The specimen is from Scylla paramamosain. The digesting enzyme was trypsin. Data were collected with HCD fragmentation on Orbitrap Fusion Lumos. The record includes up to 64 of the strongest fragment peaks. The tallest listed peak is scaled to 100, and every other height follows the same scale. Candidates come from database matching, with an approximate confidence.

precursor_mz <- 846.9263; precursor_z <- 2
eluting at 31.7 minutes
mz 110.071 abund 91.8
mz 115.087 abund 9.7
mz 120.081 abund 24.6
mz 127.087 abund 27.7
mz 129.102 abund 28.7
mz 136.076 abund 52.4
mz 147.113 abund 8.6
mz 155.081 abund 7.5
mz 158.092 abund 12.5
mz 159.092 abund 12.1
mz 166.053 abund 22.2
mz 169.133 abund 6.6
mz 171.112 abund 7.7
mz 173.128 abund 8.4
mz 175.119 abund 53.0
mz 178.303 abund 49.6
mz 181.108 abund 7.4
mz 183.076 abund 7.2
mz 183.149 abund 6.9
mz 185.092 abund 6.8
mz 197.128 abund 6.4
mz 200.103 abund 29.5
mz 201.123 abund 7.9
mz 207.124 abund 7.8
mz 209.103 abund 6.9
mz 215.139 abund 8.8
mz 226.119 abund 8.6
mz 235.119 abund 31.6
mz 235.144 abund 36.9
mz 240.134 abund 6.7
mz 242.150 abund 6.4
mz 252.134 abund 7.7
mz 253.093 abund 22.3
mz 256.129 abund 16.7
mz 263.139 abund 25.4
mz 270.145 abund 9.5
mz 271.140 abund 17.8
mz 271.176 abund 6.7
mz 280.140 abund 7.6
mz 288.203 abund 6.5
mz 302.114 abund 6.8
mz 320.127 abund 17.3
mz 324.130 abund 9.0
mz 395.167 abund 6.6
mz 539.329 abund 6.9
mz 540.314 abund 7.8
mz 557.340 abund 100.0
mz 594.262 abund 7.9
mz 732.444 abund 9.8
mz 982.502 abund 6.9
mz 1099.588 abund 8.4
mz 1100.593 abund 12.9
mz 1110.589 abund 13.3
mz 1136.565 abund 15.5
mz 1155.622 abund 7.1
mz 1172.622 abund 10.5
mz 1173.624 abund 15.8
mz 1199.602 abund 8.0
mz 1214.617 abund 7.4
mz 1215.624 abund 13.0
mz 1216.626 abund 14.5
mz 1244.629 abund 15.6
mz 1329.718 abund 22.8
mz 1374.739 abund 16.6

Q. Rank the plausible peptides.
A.
1. AQAAHDWLQDPTALR: confident

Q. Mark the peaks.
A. 110.071 is immonium H; 158.092 is y1-NH3; 159.092 is immonium W; 175.119 is y1; 183.076 is b2-NH3; 200.103 is b2; 252.134 is PTA-H2O internal; 270.145 is PTA internal; 271.140 is b3; 271.176 is y2-NH3; 280.140 is AAH internal; 288.203 is y2; 324.130 is AHD internal; 395.167 is AAHD internal; 539.329 is y5-H2O; 540.314 is y5-NH3; 557.340 is y5; 594.262 is b6; 1099.588 is y9; 1214.617 is y10